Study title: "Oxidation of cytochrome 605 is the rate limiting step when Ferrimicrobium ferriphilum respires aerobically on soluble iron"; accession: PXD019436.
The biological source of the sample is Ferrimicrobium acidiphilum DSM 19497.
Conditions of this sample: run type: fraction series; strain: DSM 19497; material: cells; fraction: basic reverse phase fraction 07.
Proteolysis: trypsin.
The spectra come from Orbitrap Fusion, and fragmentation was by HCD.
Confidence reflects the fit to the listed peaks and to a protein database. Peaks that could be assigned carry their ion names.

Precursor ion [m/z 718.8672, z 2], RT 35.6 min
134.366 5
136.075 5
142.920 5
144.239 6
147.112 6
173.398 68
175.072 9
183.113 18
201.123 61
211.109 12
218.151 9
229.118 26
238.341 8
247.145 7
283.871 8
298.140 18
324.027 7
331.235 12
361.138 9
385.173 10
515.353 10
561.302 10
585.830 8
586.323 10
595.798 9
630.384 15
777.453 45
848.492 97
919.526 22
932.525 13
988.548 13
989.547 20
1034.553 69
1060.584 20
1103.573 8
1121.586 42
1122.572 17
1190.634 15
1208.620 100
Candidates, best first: no reliable match
Observed mass: 1435.720 Da